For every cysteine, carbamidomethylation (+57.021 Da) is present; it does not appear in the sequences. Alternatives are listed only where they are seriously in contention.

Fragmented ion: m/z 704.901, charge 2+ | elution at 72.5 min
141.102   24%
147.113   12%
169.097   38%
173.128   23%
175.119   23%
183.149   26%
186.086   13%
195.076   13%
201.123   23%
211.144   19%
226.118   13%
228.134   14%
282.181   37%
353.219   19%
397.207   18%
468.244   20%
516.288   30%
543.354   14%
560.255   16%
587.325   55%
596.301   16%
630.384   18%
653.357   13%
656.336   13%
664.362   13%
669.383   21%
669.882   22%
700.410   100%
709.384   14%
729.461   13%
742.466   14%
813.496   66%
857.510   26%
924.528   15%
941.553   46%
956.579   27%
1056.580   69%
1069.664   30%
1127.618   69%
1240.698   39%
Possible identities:
  APLADQILAGNAVR (99%)
Mods: none
Molecular formula: C61H105N19O19
Calculated mass: 1407.7834 Da
Matched intensity: 73%
Protein match: Bystin (BYSL, Q13895)
Protein's organism: Homo sapiens
Residues the ladder does not order: G10-V13
Identified fragments: 141.10 -> a(2), 169.10 -> b(2), 175.12 -> y(1), 183.15 -> int(PL-CO), 186.09 -> int(NA), 211.14 -> int(PL), 282.18 -> b(3), 353.22 -> b(4), 397.21 -> int(PLAD), 468.24 -> b(5), 516.29 -> y(5), 587.33 -> y(6), 596.30 -> b(6), 669.38 -> y(13)^2, 669.88 -> y(13)^2 iso1, 700.41 -> y(7), 709.38 -> b(7), 813.50 -> y(8), 924.53 -> y(9)-NH3, 941.55 -> y(9), 1056.58 -> y(10), 1127.62 -> y(11), 1240.70 -> y(12)

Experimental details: The sample was taken from Homo sapiens. Experimental condition: strain: NB4; material: cells; medium: RPMI-1640; method: label-free nanoLC-MS/MS, Q Exactive, Top10 HCD. These are HCD spectra.